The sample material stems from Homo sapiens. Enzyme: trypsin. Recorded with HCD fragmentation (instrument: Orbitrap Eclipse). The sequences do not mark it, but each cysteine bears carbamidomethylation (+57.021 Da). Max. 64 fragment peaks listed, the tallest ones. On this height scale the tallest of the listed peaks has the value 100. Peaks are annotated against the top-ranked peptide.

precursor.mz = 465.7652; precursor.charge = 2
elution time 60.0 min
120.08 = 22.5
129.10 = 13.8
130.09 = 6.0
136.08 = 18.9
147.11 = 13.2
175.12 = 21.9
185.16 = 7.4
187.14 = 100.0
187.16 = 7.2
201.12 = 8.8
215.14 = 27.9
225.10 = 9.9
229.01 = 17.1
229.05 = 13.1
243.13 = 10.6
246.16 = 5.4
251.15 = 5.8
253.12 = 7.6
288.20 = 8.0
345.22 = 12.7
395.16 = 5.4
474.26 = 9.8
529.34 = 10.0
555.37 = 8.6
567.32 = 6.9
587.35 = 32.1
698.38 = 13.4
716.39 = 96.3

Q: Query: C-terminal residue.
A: R, arginine.

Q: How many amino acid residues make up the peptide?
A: The peptide has 8 residues.

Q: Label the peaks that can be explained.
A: 175.12 is y_1, 288.20 is y_2, 345.22 is y_3, 474.26 is y_4, 587.35 is y_5, 716.39 is y_6, 215.14 is b_2, 698.38 is y_6-H2O, 187.14 is a_2, 243.13 is internal IE

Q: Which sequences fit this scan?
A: TIEIEGLR, probability 99%

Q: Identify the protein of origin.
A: Alpha-internexin (INA, Q16352), residues 323 to 330.

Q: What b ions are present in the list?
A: b2.